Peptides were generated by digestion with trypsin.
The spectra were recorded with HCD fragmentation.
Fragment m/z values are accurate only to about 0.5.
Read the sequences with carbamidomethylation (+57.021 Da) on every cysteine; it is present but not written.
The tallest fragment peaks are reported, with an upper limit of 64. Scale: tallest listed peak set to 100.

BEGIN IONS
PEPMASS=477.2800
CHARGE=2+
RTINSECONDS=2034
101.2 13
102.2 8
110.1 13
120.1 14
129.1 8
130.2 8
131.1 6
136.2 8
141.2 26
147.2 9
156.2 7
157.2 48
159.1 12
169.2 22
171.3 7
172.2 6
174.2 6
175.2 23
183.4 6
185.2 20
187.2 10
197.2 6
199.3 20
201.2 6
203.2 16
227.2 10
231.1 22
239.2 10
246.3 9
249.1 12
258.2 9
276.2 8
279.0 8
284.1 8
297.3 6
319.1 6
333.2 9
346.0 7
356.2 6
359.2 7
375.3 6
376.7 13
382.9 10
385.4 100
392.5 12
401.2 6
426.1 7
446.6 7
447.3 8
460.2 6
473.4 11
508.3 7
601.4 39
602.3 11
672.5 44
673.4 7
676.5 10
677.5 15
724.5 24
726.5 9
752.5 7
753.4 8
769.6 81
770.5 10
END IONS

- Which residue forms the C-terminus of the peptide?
  Arginine, i.e. R.

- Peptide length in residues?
  Residue count: 9.

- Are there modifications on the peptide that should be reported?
  No modifications to list.

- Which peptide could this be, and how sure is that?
  AIPAQNLAR
Assignment confidence: 0.99

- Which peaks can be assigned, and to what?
  175.2 → y1
246.3 → y2
359.2 → y3
473.4 → y4
601.4 → y5
672.5 → y6
769.6 → y7
385.4 → y7++
185.2 → b2
752.5 → y7-NH3
157.2 → a2 or y1-H2O
602.3 → y5 isotope
673.4 → y6 isotope
770.5 → y7 isotope

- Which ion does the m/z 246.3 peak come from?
  The ion at m/z 246.3 is y2, corresponding to the last 2 residues (AR), charge 1+.

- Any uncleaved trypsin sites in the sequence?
  Zero.

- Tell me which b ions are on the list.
  b2.